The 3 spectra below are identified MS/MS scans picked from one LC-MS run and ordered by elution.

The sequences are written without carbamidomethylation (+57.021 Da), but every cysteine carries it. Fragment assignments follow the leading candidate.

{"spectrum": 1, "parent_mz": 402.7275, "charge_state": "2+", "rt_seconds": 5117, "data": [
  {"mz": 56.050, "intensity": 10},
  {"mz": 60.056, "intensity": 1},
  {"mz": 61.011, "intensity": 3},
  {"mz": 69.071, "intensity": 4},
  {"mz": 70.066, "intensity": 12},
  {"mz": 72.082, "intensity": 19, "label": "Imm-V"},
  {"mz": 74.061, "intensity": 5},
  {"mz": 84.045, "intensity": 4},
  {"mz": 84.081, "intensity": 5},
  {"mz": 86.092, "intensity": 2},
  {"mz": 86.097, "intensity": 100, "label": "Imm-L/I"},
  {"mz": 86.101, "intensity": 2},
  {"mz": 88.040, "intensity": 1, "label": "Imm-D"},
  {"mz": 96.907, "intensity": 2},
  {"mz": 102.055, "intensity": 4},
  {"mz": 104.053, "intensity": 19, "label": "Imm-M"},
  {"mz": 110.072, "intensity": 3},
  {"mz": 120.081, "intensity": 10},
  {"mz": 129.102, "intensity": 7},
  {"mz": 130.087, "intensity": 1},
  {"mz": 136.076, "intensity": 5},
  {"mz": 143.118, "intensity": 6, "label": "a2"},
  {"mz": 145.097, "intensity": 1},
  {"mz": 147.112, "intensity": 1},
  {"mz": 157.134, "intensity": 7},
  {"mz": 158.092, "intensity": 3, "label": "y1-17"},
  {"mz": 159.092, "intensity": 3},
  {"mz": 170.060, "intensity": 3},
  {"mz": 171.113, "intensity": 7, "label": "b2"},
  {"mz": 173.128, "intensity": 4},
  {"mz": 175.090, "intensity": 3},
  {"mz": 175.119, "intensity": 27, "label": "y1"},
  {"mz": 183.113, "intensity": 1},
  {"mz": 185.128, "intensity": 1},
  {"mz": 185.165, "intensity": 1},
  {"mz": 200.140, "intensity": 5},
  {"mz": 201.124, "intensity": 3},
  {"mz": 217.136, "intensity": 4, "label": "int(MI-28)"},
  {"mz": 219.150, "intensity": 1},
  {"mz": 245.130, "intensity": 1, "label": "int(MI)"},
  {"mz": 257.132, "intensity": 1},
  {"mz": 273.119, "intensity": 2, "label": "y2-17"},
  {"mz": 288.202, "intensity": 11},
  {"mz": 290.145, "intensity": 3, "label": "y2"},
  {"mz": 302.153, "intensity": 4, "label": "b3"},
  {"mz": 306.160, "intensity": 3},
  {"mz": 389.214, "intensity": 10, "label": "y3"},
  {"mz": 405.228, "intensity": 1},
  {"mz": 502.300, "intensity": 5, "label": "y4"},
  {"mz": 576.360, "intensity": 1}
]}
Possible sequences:
  IGMIVDR picked at isotope +1 - 95%
PTMs: none
Share of listed intensity explained: 62%

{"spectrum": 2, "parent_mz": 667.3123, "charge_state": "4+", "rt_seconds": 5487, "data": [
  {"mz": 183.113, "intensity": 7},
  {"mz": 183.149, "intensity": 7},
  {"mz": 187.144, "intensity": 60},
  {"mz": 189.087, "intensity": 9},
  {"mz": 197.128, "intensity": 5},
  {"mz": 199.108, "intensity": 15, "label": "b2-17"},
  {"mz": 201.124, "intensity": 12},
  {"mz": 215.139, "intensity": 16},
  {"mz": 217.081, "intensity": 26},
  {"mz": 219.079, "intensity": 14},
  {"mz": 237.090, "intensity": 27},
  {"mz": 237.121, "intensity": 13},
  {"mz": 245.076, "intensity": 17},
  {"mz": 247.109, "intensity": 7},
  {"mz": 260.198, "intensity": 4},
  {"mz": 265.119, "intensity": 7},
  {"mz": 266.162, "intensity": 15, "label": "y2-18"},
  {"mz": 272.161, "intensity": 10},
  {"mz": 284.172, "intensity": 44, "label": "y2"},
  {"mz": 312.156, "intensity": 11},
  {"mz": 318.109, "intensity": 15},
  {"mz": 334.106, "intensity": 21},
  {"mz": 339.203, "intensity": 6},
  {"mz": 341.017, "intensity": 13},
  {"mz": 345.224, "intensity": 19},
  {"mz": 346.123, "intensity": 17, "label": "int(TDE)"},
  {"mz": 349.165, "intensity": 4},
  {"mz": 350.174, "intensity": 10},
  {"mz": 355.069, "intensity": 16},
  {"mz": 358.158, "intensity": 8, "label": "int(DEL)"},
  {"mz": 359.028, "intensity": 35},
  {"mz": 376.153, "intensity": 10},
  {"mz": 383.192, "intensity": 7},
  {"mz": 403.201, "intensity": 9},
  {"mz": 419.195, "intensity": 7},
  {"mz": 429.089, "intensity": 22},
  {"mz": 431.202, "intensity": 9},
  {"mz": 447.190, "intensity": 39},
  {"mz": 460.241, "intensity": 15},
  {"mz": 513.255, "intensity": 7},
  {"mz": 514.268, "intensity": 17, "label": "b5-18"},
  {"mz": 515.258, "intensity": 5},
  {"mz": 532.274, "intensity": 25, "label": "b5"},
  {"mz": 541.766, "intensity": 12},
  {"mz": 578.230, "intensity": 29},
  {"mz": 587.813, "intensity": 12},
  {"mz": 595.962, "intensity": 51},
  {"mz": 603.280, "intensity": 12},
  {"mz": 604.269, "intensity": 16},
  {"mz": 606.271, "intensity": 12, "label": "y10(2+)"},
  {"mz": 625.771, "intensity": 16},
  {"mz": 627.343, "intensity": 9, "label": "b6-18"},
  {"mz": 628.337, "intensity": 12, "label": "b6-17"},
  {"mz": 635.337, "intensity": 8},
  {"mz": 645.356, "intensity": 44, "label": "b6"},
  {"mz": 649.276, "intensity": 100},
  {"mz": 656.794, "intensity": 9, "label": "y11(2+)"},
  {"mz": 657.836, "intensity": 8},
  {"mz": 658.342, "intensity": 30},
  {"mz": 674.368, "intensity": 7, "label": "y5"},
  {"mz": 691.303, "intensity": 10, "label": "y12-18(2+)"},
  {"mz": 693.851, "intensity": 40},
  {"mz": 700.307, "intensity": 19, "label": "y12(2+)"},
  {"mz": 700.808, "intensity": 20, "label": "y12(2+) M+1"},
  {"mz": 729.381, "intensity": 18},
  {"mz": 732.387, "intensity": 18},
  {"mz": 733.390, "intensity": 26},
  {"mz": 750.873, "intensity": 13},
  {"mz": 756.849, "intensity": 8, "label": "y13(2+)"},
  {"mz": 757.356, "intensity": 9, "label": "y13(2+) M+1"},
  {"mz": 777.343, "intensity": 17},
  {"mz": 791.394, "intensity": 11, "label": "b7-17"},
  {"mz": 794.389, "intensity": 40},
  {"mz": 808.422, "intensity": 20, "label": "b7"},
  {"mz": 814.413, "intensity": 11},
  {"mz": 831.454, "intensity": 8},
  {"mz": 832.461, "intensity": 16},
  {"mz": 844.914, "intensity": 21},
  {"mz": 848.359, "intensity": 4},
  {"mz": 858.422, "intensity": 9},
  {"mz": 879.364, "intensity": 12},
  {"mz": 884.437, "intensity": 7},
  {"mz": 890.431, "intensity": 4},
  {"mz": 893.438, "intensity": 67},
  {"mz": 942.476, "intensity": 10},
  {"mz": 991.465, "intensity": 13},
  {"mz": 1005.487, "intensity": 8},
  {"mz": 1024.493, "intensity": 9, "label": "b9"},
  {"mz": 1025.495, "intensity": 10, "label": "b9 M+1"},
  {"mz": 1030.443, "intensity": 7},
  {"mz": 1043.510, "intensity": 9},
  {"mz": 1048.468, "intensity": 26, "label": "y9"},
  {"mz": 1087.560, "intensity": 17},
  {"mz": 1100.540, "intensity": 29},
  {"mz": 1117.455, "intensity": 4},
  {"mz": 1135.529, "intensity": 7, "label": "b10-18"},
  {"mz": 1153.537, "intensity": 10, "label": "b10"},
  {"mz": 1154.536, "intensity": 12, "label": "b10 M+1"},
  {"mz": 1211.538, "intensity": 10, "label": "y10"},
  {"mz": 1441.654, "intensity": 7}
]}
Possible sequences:
  KSTNTLYTDELSTYGSDDKFDHK picked at isotope +1 - 99%
PTMs: none
Share of listed intensity explained: 25%

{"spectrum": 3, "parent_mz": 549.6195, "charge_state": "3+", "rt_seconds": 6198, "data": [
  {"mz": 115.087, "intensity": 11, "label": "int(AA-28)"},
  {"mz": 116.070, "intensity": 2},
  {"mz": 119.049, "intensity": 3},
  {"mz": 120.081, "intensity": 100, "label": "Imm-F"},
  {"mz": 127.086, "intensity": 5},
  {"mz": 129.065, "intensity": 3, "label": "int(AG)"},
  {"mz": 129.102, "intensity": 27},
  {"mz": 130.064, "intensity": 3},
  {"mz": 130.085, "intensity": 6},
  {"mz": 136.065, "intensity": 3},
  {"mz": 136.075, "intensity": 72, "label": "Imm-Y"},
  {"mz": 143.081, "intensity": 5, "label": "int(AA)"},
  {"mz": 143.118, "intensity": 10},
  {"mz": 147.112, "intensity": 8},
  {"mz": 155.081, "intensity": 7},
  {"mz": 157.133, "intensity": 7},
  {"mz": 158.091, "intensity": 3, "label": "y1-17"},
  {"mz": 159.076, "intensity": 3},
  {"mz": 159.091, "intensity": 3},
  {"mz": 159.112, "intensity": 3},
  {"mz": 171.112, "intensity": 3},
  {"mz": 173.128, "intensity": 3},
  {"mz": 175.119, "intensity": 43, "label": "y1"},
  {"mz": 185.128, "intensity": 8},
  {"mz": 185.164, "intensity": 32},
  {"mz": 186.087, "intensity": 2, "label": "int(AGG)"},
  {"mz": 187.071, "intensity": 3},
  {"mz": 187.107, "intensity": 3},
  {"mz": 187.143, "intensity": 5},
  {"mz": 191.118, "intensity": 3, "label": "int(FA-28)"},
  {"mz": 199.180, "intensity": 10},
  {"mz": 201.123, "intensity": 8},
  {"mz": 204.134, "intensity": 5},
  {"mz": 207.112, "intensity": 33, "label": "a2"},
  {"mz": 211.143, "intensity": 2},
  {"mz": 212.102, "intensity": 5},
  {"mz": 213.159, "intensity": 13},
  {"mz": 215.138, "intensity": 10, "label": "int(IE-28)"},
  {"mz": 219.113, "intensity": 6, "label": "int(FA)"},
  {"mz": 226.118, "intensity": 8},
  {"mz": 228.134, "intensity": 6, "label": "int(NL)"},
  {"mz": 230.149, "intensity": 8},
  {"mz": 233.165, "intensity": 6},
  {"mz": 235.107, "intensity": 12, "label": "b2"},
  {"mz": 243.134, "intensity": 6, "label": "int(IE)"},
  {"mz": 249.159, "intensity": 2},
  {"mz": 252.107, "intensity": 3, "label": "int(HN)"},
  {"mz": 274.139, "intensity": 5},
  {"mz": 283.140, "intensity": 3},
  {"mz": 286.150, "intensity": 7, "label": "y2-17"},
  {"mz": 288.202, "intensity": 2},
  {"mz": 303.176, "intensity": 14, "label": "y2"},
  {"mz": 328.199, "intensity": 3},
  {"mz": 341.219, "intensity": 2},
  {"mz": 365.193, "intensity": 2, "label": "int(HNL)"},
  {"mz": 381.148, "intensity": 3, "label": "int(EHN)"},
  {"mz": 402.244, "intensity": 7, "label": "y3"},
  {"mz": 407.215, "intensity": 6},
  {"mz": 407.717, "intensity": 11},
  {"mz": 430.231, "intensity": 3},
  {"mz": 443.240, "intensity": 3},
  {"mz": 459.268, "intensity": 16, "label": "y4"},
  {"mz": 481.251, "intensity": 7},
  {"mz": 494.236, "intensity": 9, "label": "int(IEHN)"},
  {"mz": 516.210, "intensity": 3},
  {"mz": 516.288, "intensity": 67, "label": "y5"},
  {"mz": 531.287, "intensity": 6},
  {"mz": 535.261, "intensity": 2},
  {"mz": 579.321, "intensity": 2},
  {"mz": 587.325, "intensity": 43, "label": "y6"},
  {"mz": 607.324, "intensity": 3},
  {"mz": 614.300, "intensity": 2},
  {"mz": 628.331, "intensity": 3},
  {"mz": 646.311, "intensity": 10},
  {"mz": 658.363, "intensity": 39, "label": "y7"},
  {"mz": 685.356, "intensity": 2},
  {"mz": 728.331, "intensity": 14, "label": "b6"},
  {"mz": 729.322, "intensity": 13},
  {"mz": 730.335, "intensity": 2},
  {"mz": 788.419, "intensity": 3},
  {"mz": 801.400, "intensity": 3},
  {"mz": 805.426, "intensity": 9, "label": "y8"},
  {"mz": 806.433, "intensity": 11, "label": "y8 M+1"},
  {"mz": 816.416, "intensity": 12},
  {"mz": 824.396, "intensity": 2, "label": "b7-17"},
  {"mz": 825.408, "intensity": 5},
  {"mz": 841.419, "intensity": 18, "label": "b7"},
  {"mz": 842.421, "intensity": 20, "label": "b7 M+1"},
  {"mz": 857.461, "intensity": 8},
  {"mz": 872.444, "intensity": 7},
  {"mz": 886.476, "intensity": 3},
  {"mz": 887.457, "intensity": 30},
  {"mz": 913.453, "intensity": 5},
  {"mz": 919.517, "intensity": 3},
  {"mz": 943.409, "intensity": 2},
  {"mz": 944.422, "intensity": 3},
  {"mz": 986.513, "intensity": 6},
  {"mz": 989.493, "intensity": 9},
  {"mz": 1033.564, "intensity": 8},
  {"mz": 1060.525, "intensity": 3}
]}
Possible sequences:
  AYIEHNLFAAGGVQR picked at isotope +1 - 99%
PTMs: none
Share of listed intensity explained: 59%

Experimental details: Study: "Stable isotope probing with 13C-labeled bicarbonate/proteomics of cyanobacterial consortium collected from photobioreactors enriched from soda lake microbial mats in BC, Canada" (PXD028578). Cell pellets lysed in SDT buffer with bead beating and heating; FASP tryptic digestion; nanoLC on 50 cm PepMap C18 column, 260 min gradient, Q Exactive Plus Orbitrap; 13C/12C of peptides by Calis-p. Sample conditions: organism: cyanobacterial consortium (Candidatus Phormidium alkaliphilum with heterotrophic bacteria); material: cell pellet; treatment: 13C-bicarbonate (2% 13C); setting: stirred photobioreactor, 16:8 h light:dark. The proteins underwent trypsin digestion. Precursors were fragmented using HCD.